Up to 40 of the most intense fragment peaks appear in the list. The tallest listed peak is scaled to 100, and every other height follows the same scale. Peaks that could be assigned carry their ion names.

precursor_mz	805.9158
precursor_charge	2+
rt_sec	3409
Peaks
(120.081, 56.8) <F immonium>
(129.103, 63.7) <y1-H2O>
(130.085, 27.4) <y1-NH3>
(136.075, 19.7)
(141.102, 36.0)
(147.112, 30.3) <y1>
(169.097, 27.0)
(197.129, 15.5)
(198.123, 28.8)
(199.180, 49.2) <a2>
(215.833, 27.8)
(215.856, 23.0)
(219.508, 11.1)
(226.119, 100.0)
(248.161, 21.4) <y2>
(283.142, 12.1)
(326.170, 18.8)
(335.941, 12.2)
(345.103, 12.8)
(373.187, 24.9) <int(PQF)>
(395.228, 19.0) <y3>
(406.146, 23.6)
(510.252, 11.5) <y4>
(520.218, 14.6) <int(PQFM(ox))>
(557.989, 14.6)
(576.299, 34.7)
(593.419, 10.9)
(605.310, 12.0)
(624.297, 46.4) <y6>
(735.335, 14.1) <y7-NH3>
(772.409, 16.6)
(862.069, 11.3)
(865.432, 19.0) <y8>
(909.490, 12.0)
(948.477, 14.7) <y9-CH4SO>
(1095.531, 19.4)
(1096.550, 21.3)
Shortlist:
1. IIPQFM(ox)LQGGDFTK (high, 90%)
Modifications: oxidation on M6
Chemical formula: C74H115N17O21S
Precursor error: -0.2 ppm
Share of listed intensity explained: 44%
Bond coverage: 6 of 13
Precursor neutral mass: 1609.817 Da
Residues the ladder does not order: I1-M6, L7-Q8

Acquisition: Trypsin shaving of the conidial surface of four Aspergillus species (A. fumigatus, A. fischeri, A. oerlinghausenensis, A. lentulus) in resting and swollen (4 h germinated) conidia. The aim is to find surface proteins unique to A. fumigatus. Three biological replicates per species. Sample conditions: material: conidial surface peptides (trypsin shaving); medium: potato dextrose agar. Enzyme used for proteolysis: trypsin. Instrument | Q Exactive HF.